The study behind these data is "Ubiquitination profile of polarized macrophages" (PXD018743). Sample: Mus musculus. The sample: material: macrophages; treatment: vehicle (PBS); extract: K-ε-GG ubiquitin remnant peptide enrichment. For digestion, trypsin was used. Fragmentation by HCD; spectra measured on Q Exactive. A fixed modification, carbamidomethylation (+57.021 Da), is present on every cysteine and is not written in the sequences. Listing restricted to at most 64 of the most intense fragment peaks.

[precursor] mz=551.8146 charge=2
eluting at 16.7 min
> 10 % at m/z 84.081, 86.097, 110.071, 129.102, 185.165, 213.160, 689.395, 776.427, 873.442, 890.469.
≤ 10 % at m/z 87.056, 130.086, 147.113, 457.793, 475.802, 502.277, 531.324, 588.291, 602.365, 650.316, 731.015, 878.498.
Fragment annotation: 147.11 y1, 531.32 y4, 602.37 y5, 689.40 y6, 776.43 y7, 890.47 y8, 502.28 y9++, 213.16 b2, 129.10 y1-H2O, 130.09 y1-NH3, 873.44 y8-NH3, 185.17 a2, 84.08 imm(K-NH3), 86.10 imm(L/I), 87.06 imm(N)
Putative peptide: VINSSAK(+114.04)AAK
Match confidence: 0.99
Modified residues: a diglycine remnant of ubiquitin on K7 | Elemental formula: C46H83N15O16 | Backbone bonds with an ion: 7 of 9 | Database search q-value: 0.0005 | Protein: GA-binding protein alpha chain (Gabpa, Q00422) | Protein's organism: Mus musculus | Measured neutral mass: 1101.615 Da | Stretches of unproven order: K7-A9